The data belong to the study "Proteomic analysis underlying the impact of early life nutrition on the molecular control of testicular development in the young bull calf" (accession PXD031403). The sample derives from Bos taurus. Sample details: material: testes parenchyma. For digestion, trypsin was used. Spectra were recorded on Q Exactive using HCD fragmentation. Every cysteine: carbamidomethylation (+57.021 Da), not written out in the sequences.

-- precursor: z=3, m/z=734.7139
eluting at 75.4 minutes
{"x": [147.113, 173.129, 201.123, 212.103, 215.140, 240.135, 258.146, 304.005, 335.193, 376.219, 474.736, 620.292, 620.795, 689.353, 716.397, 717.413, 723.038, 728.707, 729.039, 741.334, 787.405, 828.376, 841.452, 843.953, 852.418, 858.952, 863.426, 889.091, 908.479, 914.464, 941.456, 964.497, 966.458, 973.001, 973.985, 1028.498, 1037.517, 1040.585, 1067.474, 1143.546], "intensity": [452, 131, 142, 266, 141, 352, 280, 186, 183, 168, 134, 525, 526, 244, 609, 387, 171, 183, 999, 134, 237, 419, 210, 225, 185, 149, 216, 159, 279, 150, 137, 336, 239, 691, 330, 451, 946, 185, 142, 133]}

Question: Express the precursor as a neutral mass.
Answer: 2201.120 Da, obtained as 3 × (m/z − 1.00728).

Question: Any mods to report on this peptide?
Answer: Modifications to report: none.

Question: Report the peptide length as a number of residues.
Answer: 19 residues.

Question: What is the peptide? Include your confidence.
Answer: KEEELQAALARVEEETTQK
Est. probability: 0.99

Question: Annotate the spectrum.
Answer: 147.11 (y1) | 376.22 (y3) | 787.41 (y14(2+)) | 843.95 (y15(2+)) | 908.48 (y16(2+)) | 973.00 (y17(2+)) | 1037.52 (y18(2+)) | 258.15 (b2) | 863.43 (b15(2+)) | 964.50 (b17(2+)) | 1028.50 (b18(2+)) | 240.14 (b2-H2O) | 728.71 (precursor-H2O(3+)) | 729.04 (precursor-NH3(3+))

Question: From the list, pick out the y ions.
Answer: y1, y3, y14, y15, y16, y17 and y18.